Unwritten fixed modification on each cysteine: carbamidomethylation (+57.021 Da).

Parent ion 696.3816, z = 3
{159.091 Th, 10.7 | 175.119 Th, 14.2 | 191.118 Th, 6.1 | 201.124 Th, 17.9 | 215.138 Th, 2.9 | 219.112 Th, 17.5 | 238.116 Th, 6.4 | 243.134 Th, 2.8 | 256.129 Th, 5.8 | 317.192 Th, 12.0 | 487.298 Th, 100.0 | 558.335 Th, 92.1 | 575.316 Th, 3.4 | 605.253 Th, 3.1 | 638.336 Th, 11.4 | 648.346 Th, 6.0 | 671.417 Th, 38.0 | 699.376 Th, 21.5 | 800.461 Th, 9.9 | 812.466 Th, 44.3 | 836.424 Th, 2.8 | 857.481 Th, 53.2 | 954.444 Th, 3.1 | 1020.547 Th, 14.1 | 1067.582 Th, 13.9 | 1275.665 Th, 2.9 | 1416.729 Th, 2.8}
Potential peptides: {"AKLEAWIPSAYGELAGLAAR": "near certain"}
Chemical formula: C96H151N25O27
Precursor mass error: +0.9 ppm
Intensity explained: 89%
Cleavages seen: 10 of 19
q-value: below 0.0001
Protein: Siroheme synthase (cysG, Q88FT3)
Protein's organism: Pseudomonas putida
Fragment annotation:
mz,ion
159.09,imm. W
175.12,y1
215.14,int(LE-CO)
238.12,int(PSA-H2O)
243.13,int(LE)
256.13,int(PSA)
317.19,y3
487.30,y5
558.34,y6
605.25,int(PSAYGE)
638.34,y13^2
671.42,y7
699.38,b6
800.46,y8
812.47,b7
857.48,y9
1020.55,y10
1067.58,b10
1275.67,y13

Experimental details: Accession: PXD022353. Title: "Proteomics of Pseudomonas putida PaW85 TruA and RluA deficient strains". organism=Pseudomonas putida KT2440. Recorded for this sample: strain: PaW85 (KT2440 isogenic); material: whole cells; genotype: rluA deletion; medium: M9 glucose + casamino acids; time: mid-log phase. Protease: trypsin. Spectra were acquired on LTQ Orbitrap XL.